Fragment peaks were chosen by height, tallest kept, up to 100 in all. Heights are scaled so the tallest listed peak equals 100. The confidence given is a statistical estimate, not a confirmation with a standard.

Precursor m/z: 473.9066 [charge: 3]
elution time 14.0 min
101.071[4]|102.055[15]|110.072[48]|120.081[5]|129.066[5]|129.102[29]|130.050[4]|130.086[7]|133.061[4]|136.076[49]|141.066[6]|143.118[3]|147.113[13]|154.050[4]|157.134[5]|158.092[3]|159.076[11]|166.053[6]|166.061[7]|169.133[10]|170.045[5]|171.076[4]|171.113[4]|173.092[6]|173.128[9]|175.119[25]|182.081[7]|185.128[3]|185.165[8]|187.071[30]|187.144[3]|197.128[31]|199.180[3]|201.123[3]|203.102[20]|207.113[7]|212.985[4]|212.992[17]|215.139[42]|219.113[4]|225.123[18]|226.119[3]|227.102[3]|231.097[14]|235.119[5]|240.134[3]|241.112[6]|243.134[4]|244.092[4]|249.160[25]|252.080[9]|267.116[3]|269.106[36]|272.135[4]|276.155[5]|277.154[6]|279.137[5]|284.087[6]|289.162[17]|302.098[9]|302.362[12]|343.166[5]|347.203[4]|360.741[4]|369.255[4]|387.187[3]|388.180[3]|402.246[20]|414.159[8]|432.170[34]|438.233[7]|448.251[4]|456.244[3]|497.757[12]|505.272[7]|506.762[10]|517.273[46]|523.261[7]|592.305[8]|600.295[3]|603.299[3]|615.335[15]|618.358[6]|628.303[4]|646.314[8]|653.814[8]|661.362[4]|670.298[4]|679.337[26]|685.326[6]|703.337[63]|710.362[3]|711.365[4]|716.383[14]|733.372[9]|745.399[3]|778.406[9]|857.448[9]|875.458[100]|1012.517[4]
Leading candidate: IYMHPVSSGTTAR
Confidence: 99%
Elemental formula: C61H98N18O19S
Mass error: +0.2 ppm
Share of listed intensity explained: 34%
Bond coverage: 11 of 12
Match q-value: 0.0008
From protein: Type 4 adapter protein LvgA (lvgA, Q5ZY48)
Taxon: Legionella pneumophila
Assignments: {"y1": 175.12, "y3": 347.20, "y4": 448.25, "y5": 505.27, "y6": 592.31, "y7": 679.34, "y8": 778.41, "y9": 875.46, "y9++": 438.23, "y10": 1012.52, "y10++": 506.76, "y12++": 653.81, "b2": 277.15, "y1-NH3": 158.09, "y9-H2O": 857.45, "y10-H2O++": 497.76, "a2": 249.16, "int(YMH)": 432.17, "Imm-H": 110.07, "Imm-Y": 136.08}

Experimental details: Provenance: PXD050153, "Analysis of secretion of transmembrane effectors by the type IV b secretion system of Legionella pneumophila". Species of origin: Legionella pneumophila. Proteins were subjected to digestion with trypsin. Data were collected with HCD fragmentation on Q Exactive.